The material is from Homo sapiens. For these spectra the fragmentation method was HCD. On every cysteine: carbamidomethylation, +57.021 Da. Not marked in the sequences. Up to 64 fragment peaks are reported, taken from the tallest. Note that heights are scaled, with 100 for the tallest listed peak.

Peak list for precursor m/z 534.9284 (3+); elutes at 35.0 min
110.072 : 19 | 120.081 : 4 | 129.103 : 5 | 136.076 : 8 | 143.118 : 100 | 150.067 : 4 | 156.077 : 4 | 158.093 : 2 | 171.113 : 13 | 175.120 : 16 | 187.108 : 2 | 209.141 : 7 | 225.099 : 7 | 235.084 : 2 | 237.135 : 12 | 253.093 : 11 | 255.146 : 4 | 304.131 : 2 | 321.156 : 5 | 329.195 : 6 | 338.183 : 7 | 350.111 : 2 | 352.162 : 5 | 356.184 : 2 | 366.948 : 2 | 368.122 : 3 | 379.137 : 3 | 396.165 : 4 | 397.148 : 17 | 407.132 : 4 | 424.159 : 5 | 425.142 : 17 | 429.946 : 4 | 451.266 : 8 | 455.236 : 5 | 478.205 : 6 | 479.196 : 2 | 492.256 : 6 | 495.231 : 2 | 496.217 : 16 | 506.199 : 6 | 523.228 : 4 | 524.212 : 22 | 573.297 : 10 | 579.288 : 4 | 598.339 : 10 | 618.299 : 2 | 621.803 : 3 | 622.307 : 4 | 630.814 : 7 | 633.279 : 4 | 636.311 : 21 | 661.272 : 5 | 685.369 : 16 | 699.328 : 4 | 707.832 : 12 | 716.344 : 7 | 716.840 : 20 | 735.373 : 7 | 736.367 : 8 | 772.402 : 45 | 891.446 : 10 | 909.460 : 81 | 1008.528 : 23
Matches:
  GLGDN[+0.9840]HVHSSFIYR [99%]
Modifications: deamidation on N5 | Elemental formula: C71H103N21O22 | Monoisotopic mass: 1601.7587 Da | Precursor error: +2.9 ppm | Bond coverage: 11 of 13 | Protein match: Bone morphogenetic protein 5 (BMP5, P22003) | Taxon: Homo sapiens
Interpreted peaks: 143.118: a2, 909.460: y7, 772.402: y6, 1008.528: y8, 716.840: y12²⁺, 110.072: imm(H), 425.142: int(GDN[+0.9840]H), 175.120: y1, 685.369: y5, 171.113: b2, 707.832: y12-H2O²⁺, 237.135: int(HV), 253.093: int(N[+0.9840]H), 891.446: y7-H2O, 598.339: y4, 573.297: y9²⁺, 451.266: y3, 136.076: imm(Y), 338.183: y2, 630.814: y10²⁺, 225.099: int(HS), 209.141: int(HV-CO), 321.156: y2-NH3, 352.162: int(N[+0.9840]HV), 455.236: y7²⁺, 622.307: y10-H2O²⁺ M+1, 120.081: imm(F), 621.803: y10-H2O²⁺, 368.122: int(DN[+0.9840]H), 158.093: y1-NH3